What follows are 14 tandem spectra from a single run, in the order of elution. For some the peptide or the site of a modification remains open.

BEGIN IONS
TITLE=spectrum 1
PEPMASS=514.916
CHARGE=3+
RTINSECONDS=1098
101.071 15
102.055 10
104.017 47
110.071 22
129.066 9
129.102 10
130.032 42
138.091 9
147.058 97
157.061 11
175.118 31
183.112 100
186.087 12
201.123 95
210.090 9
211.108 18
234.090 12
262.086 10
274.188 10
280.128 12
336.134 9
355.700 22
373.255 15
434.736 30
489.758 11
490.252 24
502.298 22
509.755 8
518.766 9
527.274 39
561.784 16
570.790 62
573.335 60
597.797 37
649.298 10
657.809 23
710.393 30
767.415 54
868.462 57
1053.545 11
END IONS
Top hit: EVC[+71.0371]SGQTGHAEVVR, fairly high
Fragment matches:
* 101.071 = immonium Q
* 102.055 = a1
* 110.071 = immonium H
* 175.118 = y1
* 186.087 = internal-GQ
* 201.123 = a2
* 211.108 = b2-18
* 234.090 = internal-C[+71.0371]S-28
* 262.086 = internal-C[+71.0371]S
* 274.188 = y2
* 355.700 = y6^2+
* 373.255 = y3
* 434.736 = y8^2+
* 489.758 = y9-18^2+
* 490.252 = y9-17^2+
* 502.298 = y4
* 518.766 = y10-17^2+
* 527.274 = y10^2+
* 561.784 = y11-18^2+
* 570.790 = y11^2+
* 573.335 = y5
* 649.298 = y12-17^2+
* 657.809 = y12^2+
* 710.393 = y6
* 767.415 = y7
* 868.462 = y8
* 1053.545 = y10

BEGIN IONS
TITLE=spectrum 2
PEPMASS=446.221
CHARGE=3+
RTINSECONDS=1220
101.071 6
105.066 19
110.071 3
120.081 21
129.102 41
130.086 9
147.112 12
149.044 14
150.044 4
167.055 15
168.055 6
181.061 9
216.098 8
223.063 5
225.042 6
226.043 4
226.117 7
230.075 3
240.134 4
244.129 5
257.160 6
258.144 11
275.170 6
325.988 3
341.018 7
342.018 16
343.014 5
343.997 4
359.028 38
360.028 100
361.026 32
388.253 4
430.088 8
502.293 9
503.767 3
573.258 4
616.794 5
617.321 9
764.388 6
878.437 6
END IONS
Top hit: SQDKNFDNLQK, high
Mods: none
Elemental formula: C56H89N17O21
Monoisotopic mass: 1335.6419 Da
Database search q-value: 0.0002
Fragment matches:
* 101.071 = immonium Q
* 120.081 = immonium F
* 129.102 = y1-18
* 130.086 = y1-17
* 147.112 = y1
* 216.098 = b2
* 257.160 = y2-18
* 258.144 = y2-17
* 275.170 = y2
* 388.253 = y3
* 502.293 = y4
* 503.767 = y8^2+
* 573.258 = b5
* 616.794 = y10-17^2+
* 617.321 = y5
* 764.388 = y6
* 878.437 = y7

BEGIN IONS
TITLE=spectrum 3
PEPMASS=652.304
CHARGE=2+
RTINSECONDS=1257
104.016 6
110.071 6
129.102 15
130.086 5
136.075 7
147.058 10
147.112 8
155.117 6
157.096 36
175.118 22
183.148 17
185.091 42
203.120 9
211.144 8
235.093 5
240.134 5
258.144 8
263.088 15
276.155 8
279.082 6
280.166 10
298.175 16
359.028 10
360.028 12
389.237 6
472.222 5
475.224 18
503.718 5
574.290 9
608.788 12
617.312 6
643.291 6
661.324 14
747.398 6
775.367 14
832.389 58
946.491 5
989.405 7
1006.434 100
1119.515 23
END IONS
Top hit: SPIC[+71.0371]GNSVGQDR, fairly high
Fragment matches:
* 157.096 = a2
* 175.118 = y1
* 183.148 = internal-PI-28
* 185.091 = b2
* 211.144 = internal-PI
* 280.166 = b3-18
* 298.175 = b3
* 472.222 = b4
* 475.224 = y4
* 503.718 = y9^2+
* 574.290 = y5
* 608.788 = y11^2+
* 643.291 = b6
* 661.324 = y6
* 775.367 = y7
* 832.389 = y8
* 989.405 = y9-17
* 1006.434 = y9
* 1119.515 = y10

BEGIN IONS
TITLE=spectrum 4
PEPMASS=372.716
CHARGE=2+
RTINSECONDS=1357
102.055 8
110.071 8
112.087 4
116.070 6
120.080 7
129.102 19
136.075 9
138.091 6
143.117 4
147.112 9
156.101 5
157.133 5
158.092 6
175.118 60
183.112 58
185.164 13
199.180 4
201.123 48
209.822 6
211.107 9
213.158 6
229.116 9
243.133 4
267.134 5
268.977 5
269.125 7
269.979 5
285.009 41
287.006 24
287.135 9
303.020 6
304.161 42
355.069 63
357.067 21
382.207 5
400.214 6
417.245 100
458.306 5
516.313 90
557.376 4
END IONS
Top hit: IDVAAAGK, medium
Fragment matches:
* 129.102 = y1-18
* 147.112 = y1
* 201.123 = a2
* 211.107 = b2-18
* 229.116 = b2
* 400.214 = y5-17
* 417.245 = y5
* 516.313 = y6

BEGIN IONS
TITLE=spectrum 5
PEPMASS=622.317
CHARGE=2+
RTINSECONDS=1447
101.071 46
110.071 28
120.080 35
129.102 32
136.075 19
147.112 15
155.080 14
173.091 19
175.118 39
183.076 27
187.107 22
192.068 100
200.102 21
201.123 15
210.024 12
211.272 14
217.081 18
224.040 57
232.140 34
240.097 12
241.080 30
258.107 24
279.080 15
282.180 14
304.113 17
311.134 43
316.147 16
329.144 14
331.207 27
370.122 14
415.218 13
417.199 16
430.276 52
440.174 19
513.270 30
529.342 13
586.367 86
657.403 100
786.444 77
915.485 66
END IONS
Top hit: EAQEEAGVVVGR, high
Mods: none
Elemental formula: C51H86N16O20
Monoisotopic mass: 1242.6204 Da
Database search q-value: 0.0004
Fragment matches:
* 101.071 = immonium Q
* 173.091 = a2
* 175.118 = y1
* 183.076 = b2-18
* 200.102 = internal-AQ
* 232.140 = y2
* 240.097 = internal-QE-18
* 258.107 = internal-QE
* 311.134 = b3-18
* 329.144 = b3
* 331.207 = y3
* 430.276 = y4
* 440.174 = b4-18
* 513.270 = y10-18^2+
* 529.342 = y5
* 586.367 = y6
* 657.403 = y7
* 786.444 = y8
* 915.485 = y9

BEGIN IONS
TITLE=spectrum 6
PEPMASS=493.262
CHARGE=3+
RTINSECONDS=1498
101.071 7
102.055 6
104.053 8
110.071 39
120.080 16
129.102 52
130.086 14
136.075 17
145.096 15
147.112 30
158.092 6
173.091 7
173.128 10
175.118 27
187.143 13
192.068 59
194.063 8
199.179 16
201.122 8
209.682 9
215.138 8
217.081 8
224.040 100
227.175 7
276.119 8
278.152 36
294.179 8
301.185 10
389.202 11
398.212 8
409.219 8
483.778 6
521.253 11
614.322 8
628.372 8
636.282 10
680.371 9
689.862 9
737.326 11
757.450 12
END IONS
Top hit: TADKLVLTDSTGEK, fairly high
Mods: none
Elemental formula: C62H108N16O25
Monoisotopic mass: 1476.7672 Da
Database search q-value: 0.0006
Fragment matches:
* 102.055 = immonium E
* 129.102 = y1-18
* 130.086 = y1-17
* 145.096 = a2
* 147.112 = y1
* 173.091 = b2
* 521.253 = y5
* 628.372 = b6
* 636.282 = y6
* 737.326 = y7

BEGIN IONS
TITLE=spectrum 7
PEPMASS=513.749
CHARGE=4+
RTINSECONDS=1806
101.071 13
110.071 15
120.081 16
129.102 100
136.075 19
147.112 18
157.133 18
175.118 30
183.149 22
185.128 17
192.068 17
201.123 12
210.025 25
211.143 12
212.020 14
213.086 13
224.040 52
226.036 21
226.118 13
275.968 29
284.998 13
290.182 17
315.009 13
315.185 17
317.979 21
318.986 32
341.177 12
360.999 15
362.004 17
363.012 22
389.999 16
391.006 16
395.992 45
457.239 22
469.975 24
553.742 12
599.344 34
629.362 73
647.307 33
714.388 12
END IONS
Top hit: VPGQHHMFDGVSLSEQQR, low
Fragment matches:
* 101.071 = immonium Q
* 110.071 = immonium H
* 120.081 = immonium F
* 175.118 = y1
* 553.742 = b10^2+
* 647.307 = y5

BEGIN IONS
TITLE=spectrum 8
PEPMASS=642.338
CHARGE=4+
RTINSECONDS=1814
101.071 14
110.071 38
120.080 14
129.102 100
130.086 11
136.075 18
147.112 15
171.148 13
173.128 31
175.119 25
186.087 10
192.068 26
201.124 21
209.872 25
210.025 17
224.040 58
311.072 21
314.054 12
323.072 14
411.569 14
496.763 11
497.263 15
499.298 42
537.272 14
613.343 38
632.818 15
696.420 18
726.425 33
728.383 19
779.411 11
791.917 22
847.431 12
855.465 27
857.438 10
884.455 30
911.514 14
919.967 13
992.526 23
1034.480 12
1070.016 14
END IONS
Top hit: KTVVADNAGQGYKEIHEINPNLR, fairly high
Mods: none
Elemental formula: C111H180N34O36
Monoisotopic mass: 2565.3299 Da
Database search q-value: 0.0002
Fragment matches:
* 101.071 = immonium Q
* 110.071 = immonium H
* 136.075 = immonium Y
* 173.128 = internal-TV-28
* 175.119 = y1
* 186.087 = internal-NA
* 201.124 = internal-TV
* 496.763 = y8^2+
* 499.298 = y4
* 613.343 = y5
* 726.425 = y6
* 728.383 = b7
* 779.411 = b15-17^2+
* 791.917 = y13^2+
* 847.431 = b16-18^2+
* 855.465 = y7
* 884.455 = y15^2+
* 919.967 = y16^2+
* 992.526 = y8
* 1070.016 = y19^2+

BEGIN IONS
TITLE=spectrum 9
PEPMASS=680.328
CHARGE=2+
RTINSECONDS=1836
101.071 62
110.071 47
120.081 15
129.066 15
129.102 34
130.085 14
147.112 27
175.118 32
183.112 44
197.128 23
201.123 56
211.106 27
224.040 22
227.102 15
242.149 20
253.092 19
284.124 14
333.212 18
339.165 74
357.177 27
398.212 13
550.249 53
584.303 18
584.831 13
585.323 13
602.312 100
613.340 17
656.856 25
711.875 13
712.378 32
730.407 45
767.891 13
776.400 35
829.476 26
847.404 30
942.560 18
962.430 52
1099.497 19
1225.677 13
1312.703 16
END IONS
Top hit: LFHDANQMLDR, fairly high
Mods: none
Elemental formula: C58H90N18O18S
Monoisotopic mass: 1358.6401 Da
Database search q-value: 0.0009
Fragment matches:
* 101.071 = immonium Q
* 110.071 = immonium H
* 120.081 = immonium F
* 175.118 = y1
* 398.212 = b3
* 550.249 = y9^2+
* 847.404 = y7
* 962.430 = y8
* 1099.497 = y9

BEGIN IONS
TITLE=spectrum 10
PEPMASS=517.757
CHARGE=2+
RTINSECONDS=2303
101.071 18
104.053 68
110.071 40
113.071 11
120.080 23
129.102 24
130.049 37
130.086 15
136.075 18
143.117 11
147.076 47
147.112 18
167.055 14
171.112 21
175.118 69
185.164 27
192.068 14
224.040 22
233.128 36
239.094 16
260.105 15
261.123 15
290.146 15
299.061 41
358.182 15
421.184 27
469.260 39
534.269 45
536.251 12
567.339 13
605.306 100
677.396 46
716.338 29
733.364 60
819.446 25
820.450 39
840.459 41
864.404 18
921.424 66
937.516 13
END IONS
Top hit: LGMQALMDR, fairly high
Mods: none
Elemental formula: C42H75N13O13S2
Monoisotopic mass: 1033.5049 Da
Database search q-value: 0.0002
Fragment matches:
* 101.071 = immonium Q
* 104.053 = immonium M
* 143.117 = a2
* 171.112 = b2
* 175.118 = y1
* 260.105 = internal-MQ
* 290.146 = y2
* 358.182 = y6-18^2+
* 421.184 = y3
* 534.269 = y4
* 605.306 = y5
* 716.338 = y6-17
* 733.364 = y6
* 864.404 = y7
* 921.424 = y8

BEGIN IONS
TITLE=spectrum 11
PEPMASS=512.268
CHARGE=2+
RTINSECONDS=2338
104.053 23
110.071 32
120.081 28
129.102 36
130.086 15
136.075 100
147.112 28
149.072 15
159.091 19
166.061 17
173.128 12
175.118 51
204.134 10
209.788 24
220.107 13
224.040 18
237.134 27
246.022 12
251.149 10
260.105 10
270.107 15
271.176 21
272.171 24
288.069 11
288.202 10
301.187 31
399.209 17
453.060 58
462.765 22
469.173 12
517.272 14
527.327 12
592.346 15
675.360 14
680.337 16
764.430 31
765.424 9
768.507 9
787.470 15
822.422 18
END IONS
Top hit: MQTFLIDR, fairly high
Mods: none
Elemental formula: C45H74N12O13S
Monoisotopic mass: 1022.5219 Da
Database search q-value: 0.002
Fragment matches:
* 104.053 = immonium M
* 120.081 = immonium F
* 175.118 = y1
* 260.105 = b2
* 764.430 = y6

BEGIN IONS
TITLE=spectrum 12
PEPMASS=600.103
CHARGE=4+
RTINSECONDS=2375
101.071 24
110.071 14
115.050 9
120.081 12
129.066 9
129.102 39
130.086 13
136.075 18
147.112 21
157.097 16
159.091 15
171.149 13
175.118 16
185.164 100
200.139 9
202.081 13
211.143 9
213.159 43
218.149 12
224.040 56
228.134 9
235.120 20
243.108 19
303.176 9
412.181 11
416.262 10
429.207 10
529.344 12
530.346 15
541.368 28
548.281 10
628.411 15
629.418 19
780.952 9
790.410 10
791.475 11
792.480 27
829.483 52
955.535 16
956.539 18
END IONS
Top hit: LVVGASNVPHAEILEQAKPILAK, fairly high
Mods: none
Elemental formula: C109H185N29O31
Monoisotopic mass: 2396.3791 Da
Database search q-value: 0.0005
Fragment matches:
* 101.071 = immonium Q
* 110.071 = immonium H
* 129.102 = y1-18
* 130.086 = y1-17
* 147.112 = y1
* 185.164 = a2
* 200.139 = y2-18
* 213.159 = b2
* 218.149 = y2
* 228.134 = internal-VGA
* 541.368 = y5
* 548.281 = internal-PHAEI
* 780.952 = y14^2+
* 829.483 = y15^2+
Looks chimeric with: GGQYYVIIAGR (2+, m/z 598.82): b2 115.050, y1 175.118, b3 243.108, y3 303.176, y4 416.262, y5 529.344, y6 628.411, y7 791.475

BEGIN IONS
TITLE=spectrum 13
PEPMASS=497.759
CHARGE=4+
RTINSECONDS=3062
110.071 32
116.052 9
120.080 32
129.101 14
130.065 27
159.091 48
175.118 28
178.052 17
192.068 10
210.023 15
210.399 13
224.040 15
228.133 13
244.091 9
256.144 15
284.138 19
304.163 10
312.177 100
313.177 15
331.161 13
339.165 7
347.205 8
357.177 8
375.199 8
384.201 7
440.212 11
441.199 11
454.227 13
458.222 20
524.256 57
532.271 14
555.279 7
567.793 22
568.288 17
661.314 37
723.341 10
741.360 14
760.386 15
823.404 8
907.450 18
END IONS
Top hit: QDLTPWLAGVFVHPDHR, high
Mods: none
Elemental formula: C92H134N26O24
Monoisotopic mass: 1987.0064 Da
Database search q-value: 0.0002
Fragment matches:
* 110.071 = immonium H
* 120.080 = immonium F
* 159.091 = immonium W
* 175.118 = y1
* 228.133 = internal-AGV
* 244.091 = b2
* 256.144 = internal-PW-28
* 284.138 = internal-PW
* 304.163 = internal-GVF
* 312.177 = y2
* 331.161 = y5^2+
* 339.165 = b3-18
* 357.177 = b3
* 375.199 = internal-AGVF
* 384.201 = internal-FVH
* 440.212 = b4-18
* 441.199 = b4-17
* 454.227 = y7^2+
* 458.222 = b4
* 524.256 = y4
* 532.271 = y9^2+
* 555.279 = b5
* 567.793 = y10^2+
* 661.314 = y5
* 723.341 = b6-18
* 741.360 = b6
* 760.386 = y6
* 907.450 = y7

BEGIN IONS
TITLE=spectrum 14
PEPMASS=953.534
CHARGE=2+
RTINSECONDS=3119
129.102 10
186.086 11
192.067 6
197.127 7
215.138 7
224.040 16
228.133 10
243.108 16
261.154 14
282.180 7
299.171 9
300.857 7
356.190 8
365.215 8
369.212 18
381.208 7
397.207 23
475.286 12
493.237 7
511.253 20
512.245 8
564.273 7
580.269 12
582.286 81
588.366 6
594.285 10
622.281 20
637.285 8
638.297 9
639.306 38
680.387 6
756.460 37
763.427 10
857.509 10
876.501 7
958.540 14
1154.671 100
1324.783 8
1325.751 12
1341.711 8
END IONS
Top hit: (-17.03)-QTALNAGLPVTTPALTINK, high
Mods: cyclisation to pyroglutamate on the N-terminus
Elemental formula: C85H144N22O27
Monoisotopic mass: 1905.0571 Da
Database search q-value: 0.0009
Fragment matches:
* 129.102 = y1-18
* 186.086 = internal-NA
* 197.127 = internal-PV
* 215.138 = internal-LT
* 228.133 = internal-LN
* 243.108 = internal-NAG
* 261.154 = y2
* 282.180 = internal-PAL
* 299.171 = internal-ALN
* 356.190 = internal-LNAG
* 369.212 = a4
* 397.207 = b4
* 475.286 = y4
* 493.237 = b5-18
* 511.253 = b5
* 564.273 = b6-18
* 582.286 = b6
* 588.366 = y5
* 622.281 = b7-17
* 639.306 = b7
* 756.460 = y7
* 857.509 = y8
* 958.540 = y9
* 1154.671 = y11
* 1324.783 = y13

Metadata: Cleaved with trypsin. Tandem mass spectra were obtained on Q Exactive HF.